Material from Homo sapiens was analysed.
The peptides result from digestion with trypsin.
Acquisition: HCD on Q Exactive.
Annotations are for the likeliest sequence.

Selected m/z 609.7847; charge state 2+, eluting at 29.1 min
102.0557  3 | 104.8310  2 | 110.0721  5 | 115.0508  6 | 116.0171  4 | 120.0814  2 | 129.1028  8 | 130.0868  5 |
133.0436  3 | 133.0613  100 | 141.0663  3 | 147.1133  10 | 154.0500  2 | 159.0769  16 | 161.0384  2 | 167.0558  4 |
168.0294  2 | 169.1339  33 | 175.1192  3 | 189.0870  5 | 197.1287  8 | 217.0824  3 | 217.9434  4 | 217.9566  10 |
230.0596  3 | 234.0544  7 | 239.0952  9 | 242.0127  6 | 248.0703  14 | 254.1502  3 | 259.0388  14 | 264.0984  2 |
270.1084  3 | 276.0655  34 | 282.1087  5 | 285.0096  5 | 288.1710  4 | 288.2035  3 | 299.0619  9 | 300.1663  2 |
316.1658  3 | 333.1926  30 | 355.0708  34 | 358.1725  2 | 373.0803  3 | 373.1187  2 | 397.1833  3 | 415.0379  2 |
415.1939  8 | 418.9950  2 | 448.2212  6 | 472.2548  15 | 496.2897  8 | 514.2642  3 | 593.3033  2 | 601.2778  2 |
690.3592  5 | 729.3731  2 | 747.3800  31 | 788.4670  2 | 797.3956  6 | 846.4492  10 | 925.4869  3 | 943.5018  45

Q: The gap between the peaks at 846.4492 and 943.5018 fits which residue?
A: Observed difference: 97.0526. Matching residue: proline (P). Residue mass: 97.0528.

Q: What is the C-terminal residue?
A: K, that is, lysine.

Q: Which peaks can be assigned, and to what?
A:
147.1133 → y1 +K
333.1926 → y2 +W
448.2212 → y3 +D
690.3592 → y4 +K(gg)
747.3800 → y5 +G
846.4492 → y6 +V
943.5018 → y7 +P
472.2548 → y7++
276.0655 → b2 +DC(cam)
373.1187 → b3 +P
129.1028 → y1-H2O
130.0868 → y1-NH3
316.1658 → y2-NH3
729.3731 → y5-H2O
925.4869 → y7-H2O
248.0703 → a2
254.1502 → internal PVG
415.1939 → internal GK(gg)D
496.2897 → internal PVGK(gg)
514.2642 → internal VGK(gg)D
601.2778 → internal GK(gg)DW
797.3956 → internal PVGK(gg)DW
133.0436 → imm(C(cam))

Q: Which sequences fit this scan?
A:
- DC(cam)PVGK(gg)DWK [99%]

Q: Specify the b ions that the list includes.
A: b2 and b3.